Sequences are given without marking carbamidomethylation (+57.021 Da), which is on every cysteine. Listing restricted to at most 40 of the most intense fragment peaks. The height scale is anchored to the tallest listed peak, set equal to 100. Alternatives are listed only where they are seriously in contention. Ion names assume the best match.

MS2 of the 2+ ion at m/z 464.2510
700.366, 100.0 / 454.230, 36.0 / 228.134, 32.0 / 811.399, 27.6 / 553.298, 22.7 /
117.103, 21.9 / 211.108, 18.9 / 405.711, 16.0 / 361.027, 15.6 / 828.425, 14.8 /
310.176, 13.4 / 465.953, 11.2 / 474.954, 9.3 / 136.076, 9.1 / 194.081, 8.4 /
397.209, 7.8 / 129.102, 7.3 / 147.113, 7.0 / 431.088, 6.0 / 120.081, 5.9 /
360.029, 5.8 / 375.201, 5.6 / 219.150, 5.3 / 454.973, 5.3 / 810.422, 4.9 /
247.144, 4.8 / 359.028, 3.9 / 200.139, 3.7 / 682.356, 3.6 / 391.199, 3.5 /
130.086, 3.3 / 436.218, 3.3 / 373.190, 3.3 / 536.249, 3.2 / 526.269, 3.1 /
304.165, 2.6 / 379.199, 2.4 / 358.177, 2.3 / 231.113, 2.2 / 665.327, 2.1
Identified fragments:
mz,ion
147.113,y_1
310.176,y_2
397.209,y_3
454.230,y_4
553.298,y_5
700.366,y_6
828.425,y_7
228.134,b_2
375.201,b_3
129.102,y_1-H2O
130.086,y_1-NH3
379.199,y_3-H2O
436.218,y_4-H2O
682.356,y_6-H2O
810.422,y_7-H2O
811.399,y_7-NH3
405.711,y_7-H2O^2
211.108,b_2-NH3
358.177,b_3-NH3
200.139,a_2
219.150,int(FV-CO)
247.144,int(FV)
304.165,int(FVG)
391.199,int(FVGS)
120.081,imm. F
136.076,imm. Y
Top candidate: VQFVGSYK, probability 99%
Molecular formula: C44H66N10O12
Calculated mass: 926.4862 Da
Mass error: +1.4 ppm
Share of listed intensity explained: 78%
Protein's organism: Homo sapiens
Precursor neutral mass: 926.487 Da
Order not fixed by the main ion series: none

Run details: The specimen is from Homo sapiens. Ion dissociation was performed by HCD.